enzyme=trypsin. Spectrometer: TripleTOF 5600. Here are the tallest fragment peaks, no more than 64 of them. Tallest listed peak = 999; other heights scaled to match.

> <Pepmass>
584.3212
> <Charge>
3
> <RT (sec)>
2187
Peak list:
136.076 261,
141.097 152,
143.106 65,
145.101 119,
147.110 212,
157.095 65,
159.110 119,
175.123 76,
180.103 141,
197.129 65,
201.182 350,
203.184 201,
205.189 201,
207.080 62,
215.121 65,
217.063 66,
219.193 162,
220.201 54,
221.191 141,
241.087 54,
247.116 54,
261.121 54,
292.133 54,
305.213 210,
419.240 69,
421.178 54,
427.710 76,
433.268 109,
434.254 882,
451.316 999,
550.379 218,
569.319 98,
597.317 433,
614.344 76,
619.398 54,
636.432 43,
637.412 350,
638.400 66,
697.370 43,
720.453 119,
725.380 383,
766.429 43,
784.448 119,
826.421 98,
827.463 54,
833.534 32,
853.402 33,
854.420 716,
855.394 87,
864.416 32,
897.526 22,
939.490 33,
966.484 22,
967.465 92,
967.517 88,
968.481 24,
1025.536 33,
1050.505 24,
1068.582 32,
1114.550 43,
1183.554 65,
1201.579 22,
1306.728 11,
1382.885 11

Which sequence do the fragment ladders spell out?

The neutral mass is 1749.942 Da for the 3+ precursor at m/z 584.3212.

y series, read from the C-terminus, beginning at water plus a proton (19.018):
y1 451.316: +432.298 = K(+304.21)
y2 550.379: +99.063 = V
y3 637.412: +87.033 = S
y4 784.448: +147.036 = M(+15.99)
y5 897.526: +113.078 = L/I
Taking the last y ion from MH+ leaves 853.42 = a gap of unknown composition

Beginning at a proton (1.007), read the b ions from the N-terminus:
b1 434.254: +433.247 = E with the terminal +304.21
b2 597.317: +163.063 = Y
b3 725.380: +128.063 = Q
b4 854.420: +129.040 = E
b5 967.517: +113.097 = L/I
b6 1114.550: +147.033 = M(+15.99)
b7 1201.579: +87.029 = S
Mass difference, last b ion to MH+ minus H2O: 531.36 = a gap that may be K(+304.21) + V (this step gives no order)

Matched to (itraq8)-EYQELM(ox)SVK(itraq8), 1749.943 Da calc. Note that the steps do not separate L from I.

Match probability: 0.99
What each peak is:
136.076 → imm(Y)
305.213 → tag ion
434.254 → b1
451.316 → y1
550.379 → y2
569.319 → a2
597.317 → b2
619.398 → y3-18
637.412 → y3
697.370 → a3
720.453 → y4-64
725.380 → b3
766.429 → y4-18
784.448 → y4
826.421 → a4
833.534 → y5-64
854.420 → b4
897.526 → y5
967.517 → b5
1114.550 → b6
1183.554 → b7-18
1201.579 → b7